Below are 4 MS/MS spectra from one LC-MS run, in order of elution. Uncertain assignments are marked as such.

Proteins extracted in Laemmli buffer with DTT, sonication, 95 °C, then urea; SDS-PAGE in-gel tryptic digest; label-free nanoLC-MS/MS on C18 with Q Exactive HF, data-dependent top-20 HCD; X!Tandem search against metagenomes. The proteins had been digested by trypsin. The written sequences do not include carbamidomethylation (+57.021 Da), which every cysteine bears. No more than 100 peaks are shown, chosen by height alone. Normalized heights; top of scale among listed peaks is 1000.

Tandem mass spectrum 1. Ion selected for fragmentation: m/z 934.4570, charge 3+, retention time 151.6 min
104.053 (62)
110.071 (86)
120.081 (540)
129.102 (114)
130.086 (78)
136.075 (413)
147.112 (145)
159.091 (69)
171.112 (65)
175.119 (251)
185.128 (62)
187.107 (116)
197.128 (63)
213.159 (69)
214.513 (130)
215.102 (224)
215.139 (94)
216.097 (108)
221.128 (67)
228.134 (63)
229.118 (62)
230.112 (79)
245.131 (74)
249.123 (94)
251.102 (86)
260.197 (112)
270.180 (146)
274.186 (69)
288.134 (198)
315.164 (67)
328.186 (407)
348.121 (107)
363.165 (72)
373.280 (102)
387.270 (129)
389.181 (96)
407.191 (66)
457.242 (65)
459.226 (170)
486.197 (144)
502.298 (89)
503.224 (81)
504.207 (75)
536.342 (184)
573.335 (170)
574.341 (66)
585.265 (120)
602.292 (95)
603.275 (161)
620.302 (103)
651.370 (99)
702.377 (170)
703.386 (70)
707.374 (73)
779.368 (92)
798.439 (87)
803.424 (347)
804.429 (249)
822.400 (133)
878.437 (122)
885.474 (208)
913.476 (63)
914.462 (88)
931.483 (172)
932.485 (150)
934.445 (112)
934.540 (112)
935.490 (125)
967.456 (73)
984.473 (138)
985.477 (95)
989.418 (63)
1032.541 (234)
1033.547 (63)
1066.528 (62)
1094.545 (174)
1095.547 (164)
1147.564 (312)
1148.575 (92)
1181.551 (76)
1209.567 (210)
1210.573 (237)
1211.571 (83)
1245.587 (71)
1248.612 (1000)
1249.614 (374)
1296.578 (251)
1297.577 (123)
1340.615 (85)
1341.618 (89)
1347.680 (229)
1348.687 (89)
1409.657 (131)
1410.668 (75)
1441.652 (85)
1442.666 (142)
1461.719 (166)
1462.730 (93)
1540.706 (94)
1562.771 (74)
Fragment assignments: 104.053 Imm-M | 120.081 Imm-F | 136.075 Imm-Y | 159.091 Imm-W | 171.112 b2 | 175.119 y1 | 270.180 b3 | 274.186 y2 | 328.186 internal DIV | 387.270 y3 | 502.298 y4 | 573.335 y5 | 574.341 y5 iso1 | 702.377 y6 | 703.386 y6 iso1 | 803.424 y7 | 804.429 y7 iso1 | 914.462 y8-H2O
ID: LGVLGDWDKPYLTM[Oxidation]DFETEADIVR as its M+2 isotope
How sure: near certain, 99%
Next best: nothing close
Residues whose order the peaks leave open: L1-G2, L4-E17

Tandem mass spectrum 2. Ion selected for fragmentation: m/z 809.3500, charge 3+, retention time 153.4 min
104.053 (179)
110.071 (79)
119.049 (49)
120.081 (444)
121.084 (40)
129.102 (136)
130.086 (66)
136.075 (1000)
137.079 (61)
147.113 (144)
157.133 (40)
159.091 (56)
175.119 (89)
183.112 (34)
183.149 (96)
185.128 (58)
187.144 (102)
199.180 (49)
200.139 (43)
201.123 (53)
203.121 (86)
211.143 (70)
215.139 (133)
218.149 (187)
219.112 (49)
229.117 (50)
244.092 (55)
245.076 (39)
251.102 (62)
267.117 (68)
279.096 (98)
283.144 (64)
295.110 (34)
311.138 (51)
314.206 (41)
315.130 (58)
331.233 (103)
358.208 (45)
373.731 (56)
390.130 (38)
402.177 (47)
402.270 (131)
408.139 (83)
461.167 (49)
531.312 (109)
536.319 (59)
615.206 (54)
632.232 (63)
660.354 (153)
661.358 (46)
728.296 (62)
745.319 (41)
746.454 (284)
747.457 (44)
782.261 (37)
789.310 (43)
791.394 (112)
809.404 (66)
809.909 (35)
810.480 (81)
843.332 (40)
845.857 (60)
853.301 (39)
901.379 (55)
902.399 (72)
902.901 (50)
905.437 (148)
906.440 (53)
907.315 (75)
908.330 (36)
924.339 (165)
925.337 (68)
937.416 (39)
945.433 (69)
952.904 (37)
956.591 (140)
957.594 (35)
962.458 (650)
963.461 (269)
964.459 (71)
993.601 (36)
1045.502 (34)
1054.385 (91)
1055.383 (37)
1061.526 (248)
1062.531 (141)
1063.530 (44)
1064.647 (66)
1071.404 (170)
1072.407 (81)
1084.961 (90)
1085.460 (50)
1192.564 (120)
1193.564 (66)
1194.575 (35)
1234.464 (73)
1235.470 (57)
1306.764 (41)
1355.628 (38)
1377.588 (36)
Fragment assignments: none made
ID: not identified

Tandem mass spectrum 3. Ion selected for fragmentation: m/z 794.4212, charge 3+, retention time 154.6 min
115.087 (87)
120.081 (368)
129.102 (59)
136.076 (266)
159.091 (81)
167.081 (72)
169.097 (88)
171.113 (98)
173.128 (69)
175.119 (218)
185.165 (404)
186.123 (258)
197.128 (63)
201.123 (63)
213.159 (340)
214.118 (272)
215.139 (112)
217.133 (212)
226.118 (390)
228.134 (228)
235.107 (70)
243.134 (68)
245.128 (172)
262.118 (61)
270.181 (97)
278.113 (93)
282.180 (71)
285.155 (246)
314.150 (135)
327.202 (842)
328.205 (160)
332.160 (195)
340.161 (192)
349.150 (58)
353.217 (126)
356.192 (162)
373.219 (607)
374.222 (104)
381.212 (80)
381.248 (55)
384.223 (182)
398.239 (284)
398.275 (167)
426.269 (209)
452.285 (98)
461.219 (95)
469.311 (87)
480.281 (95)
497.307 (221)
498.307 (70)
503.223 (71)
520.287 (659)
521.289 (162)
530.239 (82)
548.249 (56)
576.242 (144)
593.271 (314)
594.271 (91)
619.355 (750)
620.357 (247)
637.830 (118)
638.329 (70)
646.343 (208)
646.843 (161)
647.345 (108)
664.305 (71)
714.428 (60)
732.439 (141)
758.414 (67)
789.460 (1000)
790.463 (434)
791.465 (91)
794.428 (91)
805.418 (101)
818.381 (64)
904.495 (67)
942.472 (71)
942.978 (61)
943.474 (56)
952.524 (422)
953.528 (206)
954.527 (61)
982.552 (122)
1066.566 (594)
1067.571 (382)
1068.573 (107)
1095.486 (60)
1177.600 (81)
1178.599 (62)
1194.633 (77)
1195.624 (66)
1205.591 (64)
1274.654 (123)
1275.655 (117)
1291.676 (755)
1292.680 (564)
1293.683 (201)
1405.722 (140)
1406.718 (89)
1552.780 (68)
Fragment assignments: 120.081 Imm-F | 136.076 Imm-Y | 169.097 internal AP | 171.113 internal VA | 173.128 internal TV-CO | 175.119 y1 | 185.165 a2 | 197.128 internal LT-H2O | 201.123 internal TV | 213.159 b2 | 215.139 internal LT | 217.133 internal PF-CO | 226.118 internal PQ | 245.128 internal PF | 262.118 internal FN | 270.181 internal GIV | 278.113 internal NY | 340.161 internal NPQ | 356.192 y3-NH3 | 373.219 y3 | 374.222 y3 iso1 | 503.223 internal PQNY | 520.287 y4 | 521.289 y4 iso1 | 619.355 y5 | 620.357 y5 iso1 | 637.830 y11-NH3++ | 638.329 y11-NH3++ iso1 | 646.343 y11++ | 646.843 y11++ iso1 | 647.345 y11++ iso2 | 714.428 y6-H2O | 732.439 y6 | 789.460 y7 | 790.463 y7 iso1 | 791.465 y7 iso2 | 794.428 parent+++ | 952.524 y8 | 953.528 y8 iso1 | 954.527 y8 iso2 | 1066.566 y9 | 1067.571 y9 iso1 | 1068.573 y9 iso2 | 1177.600 y10-NH3 | 1178.599 y10-NH3 iso1 | 1194.633 y10 | 1274.654 y11-NH3 | 1275.655 y11-NH3 iso1 | 1291.676 y11 | 1292.680 y11 iso1 | 1293.683 y11 iso2 | 1405.722 y12 | 1406.718 y12 iso1 | 1552.780 y13
ID: VLTVAPFTFNPQNYGIVFPTR
How sure: very likely, 90%
Next best: nothing close
Residues whose order the peaks leave open: V1-L2, T3-T8, P19-T20

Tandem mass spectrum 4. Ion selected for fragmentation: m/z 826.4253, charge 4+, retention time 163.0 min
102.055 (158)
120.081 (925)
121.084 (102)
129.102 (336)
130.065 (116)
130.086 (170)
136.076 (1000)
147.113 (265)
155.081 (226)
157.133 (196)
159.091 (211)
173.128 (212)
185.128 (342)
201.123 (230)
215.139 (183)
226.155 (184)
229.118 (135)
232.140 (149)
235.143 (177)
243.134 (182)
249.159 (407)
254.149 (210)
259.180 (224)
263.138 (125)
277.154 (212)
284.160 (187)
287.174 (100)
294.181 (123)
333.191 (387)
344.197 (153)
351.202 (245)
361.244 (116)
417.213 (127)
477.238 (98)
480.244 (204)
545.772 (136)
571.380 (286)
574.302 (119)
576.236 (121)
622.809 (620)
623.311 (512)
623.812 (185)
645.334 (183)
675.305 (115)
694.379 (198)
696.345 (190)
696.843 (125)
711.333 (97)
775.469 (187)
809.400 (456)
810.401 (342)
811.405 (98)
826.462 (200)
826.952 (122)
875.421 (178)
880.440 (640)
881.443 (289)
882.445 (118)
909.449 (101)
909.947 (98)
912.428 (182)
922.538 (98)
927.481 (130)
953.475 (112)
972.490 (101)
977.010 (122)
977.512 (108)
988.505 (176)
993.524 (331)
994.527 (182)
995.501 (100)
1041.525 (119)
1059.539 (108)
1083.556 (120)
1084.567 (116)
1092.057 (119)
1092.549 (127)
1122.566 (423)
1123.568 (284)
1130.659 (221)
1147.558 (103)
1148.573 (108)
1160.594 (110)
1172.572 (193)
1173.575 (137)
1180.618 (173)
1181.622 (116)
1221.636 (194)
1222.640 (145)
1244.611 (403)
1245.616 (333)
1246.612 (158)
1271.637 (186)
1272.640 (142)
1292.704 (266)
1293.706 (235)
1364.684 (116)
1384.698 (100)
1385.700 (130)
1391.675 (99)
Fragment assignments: 102.055 Imm-E | 120.081 Imm-F | 121.084 Imm-F iso1 | 129.102 y1-H2O | 130.086 y1-NH3 | 136.076 Imm-Y | 147.113 y1 | 249.159 a2 | 254.149 internal PGV | 277.154 b2 | 294.181 y2 | 333.191 y3-H2O | 351.202 y3 | 417.213 internal PGVY | 480.244 y4 | 694.379 y6 | 809.400 y7 | 810.401 y7 iso1 | 811.405 y7 iso2 | 880.440 y8 | 881.443 y8 iso1 | 882.445 y8 iso2 | 909.449 b17++ | 909.947 b17++ iso1 | 972.490 b8 | 993.524 y9 | 994.527 y9 iso1 | 1122.566 y10 | 1123.568 y10 iso1 | 1172.572 b10 | 1173.575 b10 iso1 | 1221.636 y11 | 1222.640 y11 iso1 | 1271.637 b11 | 1272.640 b11 iso1 | 1384.698 y12 | 1385.700 y12 iso1
ID: YLSQPFHVAEVFTGSPGVYVELADTLEGFK as its M+2 isotope
How sure: very likely, 90%
Next best: nothing close
Residues whose order the peaks leave open: Y1-L2, S3-V8, A9-E10, F12-G17, T25-L26